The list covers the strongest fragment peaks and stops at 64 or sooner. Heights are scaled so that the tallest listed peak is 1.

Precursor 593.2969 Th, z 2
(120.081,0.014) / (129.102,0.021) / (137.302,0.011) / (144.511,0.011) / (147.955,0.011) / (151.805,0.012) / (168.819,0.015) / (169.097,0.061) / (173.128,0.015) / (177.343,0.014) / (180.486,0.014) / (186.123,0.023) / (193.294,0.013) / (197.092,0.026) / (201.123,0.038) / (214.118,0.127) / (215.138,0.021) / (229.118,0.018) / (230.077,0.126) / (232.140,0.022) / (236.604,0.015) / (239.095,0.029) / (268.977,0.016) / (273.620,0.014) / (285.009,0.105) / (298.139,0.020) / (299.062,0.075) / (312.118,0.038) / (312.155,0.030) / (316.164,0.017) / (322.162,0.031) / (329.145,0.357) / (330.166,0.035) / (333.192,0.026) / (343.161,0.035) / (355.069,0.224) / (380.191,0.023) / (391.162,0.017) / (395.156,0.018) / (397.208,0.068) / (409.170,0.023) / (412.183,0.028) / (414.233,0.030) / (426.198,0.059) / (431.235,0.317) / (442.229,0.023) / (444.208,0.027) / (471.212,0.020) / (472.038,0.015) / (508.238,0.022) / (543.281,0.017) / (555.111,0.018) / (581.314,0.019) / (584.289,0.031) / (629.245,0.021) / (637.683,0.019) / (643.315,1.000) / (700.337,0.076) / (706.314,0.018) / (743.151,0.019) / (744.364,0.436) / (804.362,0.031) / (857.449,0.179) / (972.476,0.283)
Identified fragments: 186.123 (a2+); 197.092 (b2-NH3+); 201.123 (internal DL-CO); 214.118 (b2+); 215.138 (internal LT); 229.118 (internal DL); 230.077 (internal ND); 232.140 (y2+); 312.118 (b3-NH3+); 312.155 (internal DLT-H2O); 322.162 (y6++); 329.145 (b3+); 330.166 (internal DLT); 343.161 (internal NDL); 412.183 (internal PDAQ); 414.233 (a4+); 431.235 (y4+); 442.229 (b4+); 444.208 (internal NDLT); 543.281 (b5+); 584.289 (prec-H2O++); 643.315 (y6+); 744.364 (y7+); 857.449 (y8+); 972.476 (y9+)
ID: VNDLTPDAQGR (confidence 99%)
Theoretical neutral mass: 1184.5786 Da
Precursor mass error: +0.6 ppm
Cleavages seen: 6 of 10
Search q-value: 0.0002
Protein match: Polyphosphate kinase (ppk, A0A2K8UET6)
Location: 144-154
Organism: Candidatus Thiodictyon
Neutral mass: 1184.579 Da

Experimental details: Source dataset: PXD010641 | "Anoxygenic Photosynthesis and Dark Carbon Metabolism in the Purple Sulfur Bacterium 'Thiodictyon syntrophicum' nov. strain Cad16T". Sample: Candidatus Thiodictyon syntrophicum str. Cad16. The sample: strain: Cad16T; genome: GCA_002813775.1; material: cells from in situ dialysis bag culture; medium: autotrophic Pfennig's medium II; setting: Lake Cadagno chemocline, in situ. The digestion used trypsin. The instrument in this experiment was Q Exactive; ions were fragmented by HCD.